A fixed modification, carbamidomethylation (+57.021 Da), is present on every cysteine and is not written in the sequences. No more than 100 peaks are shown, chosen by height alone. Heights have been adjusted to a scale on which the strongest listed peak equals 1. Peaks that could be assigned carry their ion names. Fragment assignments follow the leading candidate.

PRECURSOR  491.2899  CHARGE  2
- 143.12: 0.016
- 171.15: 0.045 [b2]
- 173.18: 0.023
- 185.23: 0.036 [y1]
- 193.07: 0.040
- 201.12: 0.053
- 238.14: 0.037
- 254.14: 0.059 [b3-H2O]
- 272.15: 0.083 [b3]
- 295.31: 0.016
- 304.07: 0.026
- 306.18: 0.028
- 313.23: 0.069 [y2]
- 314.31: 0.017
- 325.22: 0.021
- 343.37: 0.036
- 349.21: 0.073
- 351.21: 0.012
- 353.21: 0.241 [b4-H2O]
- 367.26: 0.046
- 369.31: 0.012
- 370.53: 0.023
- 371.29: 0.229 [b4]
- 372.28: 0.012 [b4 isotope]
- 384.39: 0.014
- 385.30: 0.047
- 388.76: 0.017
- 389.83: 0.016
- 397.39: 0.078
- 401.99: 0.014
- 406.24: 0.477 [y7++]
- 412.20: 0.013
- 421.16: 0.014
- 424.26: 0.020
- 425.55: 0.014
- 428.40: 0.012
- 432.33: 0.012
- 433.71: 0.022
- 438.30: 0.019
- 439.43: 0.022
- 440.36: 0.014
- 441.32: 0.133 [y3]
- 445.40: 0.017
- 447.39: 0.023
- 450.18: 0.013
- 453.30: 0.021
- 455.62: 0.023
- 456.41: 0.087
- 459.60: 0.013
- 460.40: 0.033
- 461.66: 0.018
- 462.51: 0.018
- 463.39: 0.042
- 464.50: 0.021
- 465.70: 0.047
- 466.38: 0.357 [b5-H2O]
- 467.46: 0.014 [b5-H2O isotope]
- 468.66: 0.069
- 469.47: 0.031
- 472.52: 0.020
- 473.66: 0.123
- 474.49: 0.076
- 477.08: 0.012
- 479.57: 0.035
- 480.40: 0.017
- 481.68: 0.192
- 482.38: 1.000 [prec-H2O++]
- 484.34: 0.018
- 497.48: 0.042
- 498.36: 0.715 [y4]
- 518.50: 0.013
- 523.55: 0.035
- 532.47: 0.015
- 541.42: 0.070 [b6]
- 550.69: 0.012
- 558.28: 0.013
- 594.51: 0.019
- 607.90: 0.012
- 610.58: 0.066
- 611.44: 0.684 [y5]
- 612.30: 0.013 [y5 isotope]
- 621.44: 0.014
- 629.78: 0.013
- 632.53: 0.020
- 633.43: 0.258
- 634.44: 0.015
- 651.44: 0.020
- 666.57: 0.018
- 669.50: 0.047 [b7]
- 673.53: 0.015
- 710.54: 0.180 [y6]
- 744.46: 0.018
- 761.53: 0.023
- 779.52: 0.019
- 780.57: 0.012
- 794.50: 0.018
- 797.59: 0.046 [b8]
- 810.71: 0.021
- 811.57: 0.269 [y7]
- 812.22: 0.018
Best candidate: AVTVIGQQR[Label:13C(6)15N(4)] (0.99)
Modifications: a heavy SILAC label on R9
Formula: C35[13C]6H74N10[15N]4O13
Calculated mass: 980.5642 Da
Explained intensity: 65%
Bonds covered: 7 of 8
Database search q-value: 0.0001
Protein: Acetyl-coenzyme A carboxylase carboxyl transferase subunit alpha (accA, A6QHN4)
Precursor neutral mass: 980.565 Da
Residues whose order the peaks leave open: A1-V2

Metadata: Material from Staphylococcus aureus subsp. aureus str. Newman was analysed. The peptides result from digestion with trypsin. The spectra were recorded with CID fragmentation. Fragments were measured at unit resolution, so match them within 0.5 m/z.